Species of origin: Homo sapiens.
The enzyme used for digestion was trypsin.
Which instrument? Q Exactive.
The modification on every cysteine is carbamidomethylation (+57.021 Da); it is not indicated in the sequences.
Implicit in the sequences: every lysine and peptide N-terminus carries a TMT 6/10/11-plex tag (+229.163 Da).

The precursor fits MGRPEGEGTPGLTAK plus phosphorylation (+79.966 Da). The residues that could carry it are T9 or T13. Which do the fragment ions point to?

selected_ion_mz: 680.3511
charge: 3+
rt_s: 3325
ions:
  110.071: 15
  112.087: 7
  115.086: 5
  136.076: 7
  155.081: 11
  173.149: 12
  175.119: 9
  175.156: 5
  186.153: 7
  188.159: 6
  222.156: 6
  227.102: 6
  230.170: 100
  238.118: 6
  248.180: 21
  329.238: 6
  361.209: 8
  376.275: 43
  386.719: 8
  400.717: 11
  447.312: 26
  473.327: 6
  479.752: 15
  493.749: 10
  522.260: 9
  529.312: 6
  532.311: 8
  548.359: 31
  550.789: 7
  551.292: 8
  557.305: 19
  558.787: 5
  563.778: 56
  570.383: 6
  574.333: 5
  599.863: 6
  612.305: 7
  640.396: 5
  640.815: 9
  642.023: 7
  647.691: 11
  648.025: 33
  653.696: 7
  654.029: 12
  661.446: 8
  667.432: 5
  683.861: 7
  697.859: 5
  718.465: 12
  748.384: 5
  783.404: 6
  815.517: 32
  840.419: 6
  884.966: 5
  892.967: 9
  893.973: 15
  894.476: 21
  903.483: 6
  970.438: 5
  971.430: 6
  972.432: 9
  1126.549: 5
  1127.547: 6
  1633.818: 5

The site turns out to be T9: MGRPEGEGT(ph)PGLTAK. y3 at 548.359, y5 at 718.465 and y6 at 815.517 will fit T9 but will not fit T13.

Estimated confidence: 99%
Annotation:
y1 376.28
y2 447.31
y3 548.36
y4 661.45
y5 718.47
y6 815.52
b1 361.21
b3 574.33
b5 2+ 400.72
b7 2+ 493.75
b8 2+ 522.26
b3-NH3 557.31
b5-NH3 783.40
b6-NH3 840.42
b9-H3PO4 1126.55
b9-H3PO4 2+ 563.78
b10-H3PO4 2+ 612.31
b11-H3PO4 2+ 640.82
prec-H3PO4 3+ 647.69
immonium R-NH3 112.09
whole tag 230.17
b9-H3PO4 iso1 1127.55